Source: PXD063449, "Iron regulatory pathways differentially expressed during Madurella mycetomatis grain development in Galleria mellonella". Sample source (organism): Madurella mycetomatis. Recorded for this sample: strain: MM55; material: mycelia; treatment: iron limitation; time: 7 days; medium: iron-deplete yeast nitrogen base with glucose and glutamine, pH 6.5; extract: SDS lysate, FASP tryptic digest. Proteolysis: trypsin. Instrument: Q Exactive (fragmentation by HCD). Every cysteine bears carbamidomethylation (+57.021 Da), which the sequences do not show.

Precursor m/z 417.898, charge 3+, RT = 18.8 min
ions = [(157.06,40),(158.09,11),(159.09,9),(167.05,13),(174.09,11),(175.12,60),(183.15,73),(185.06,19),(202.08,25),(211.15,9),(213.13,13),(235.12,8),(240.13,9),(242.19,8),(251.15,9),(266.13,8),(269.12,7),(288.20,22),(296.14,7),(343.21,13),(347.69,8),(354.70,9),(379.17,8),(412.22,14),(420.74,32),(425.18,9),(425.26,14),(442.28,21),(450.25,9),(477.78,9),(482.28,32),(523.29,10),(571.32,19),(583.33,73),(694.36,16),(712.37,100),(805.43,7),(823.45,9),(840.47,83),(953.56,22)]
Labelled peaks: y1-NH3 (158.09), a2 (174.09), y1 (175.12), int PI-CO (183.15), b2-NH3 (185.06), b2 (202.08), int PI (211.15), y3^2+ (213.13), int IK (242.19), int HI (251.15), y2 (288.20), int TGH (296.14), y6-H2O^2+ (347.69), b4 (412.22), y7^2+ (420.74), int ETGH (425.18), y3 (425.26), y4 (482.28), b5-NH3 (523.29), y5 (583.33), y6-H2O (694.36), y6 (712.37), y7-NH3 (823.45), y7 (840.47), y8 (953.56)
Match: SNPIKETGHIR (confidence 0.99)
Elemental formula: C53H90N18O17
Calculated mass: 1250.6731 Da
Matched intensity: 78%
Protein match: dihydroxy-acid dehydratase (MMYC01_200388, A0A175WHF6)
Residues: 366-376
Residues the ladder does not order: S1-N2